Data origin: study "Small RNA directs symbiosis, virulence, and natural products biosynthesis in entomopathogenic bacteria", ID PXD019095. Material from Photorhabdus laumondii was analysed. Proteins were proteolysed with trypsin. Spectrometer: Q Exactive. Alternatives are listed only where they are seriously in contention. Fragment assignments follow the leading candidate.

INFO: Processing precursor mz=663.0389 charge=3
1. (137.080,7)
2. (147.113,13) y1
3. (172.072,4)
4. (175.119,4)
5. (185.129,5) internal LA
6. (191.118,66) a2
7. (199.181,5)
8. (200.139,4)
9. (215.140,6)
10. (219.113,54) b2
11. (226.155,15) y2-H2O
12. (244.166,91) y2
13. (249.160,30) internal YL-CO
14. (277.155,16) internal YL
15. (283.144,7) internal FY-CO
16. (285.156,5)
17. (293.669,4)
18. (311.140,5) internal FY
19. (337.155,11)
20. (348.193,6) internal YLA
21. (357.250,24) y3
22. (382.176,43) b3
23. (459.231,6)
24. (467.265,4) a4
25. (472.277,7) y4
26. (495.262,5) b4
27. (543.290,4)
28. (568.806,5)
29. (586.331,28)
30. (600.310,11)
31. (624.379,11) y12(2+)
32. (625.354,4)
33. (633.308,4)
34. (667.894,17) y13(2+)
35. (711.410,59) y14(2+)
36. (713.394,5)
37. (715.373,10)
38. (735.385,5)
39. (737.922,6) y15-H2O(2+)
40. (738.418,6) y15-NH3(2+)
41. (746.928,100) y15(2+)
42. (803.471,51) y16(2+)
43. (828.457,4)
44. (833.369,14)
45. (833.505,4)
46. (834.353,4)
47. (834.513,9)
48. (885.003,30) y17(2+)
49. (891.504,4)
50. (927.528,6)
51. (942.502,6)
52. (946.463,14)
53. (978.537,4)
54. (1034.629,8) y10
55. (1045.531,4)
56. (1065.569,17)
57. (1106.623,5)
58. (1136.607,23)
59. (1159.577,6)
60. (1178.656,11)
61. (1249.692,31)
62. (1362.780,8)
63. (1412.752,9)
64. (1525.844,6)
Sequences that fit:
1. AFYLASSGRPGPVVIDLPK (99%)
Modified residues: none
Formula: C93H147N23O25
Theoretical neutral mass: 1986.0938 Da
Precursor error: +0.5 ppm
Matched intensity: 68%
Bond coverage: 11 of 18
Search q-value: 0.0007
Protein match: Acetolactate synthase (ilvI, A0A6L9JLB0)
Taxon: Photorhabdus laumondii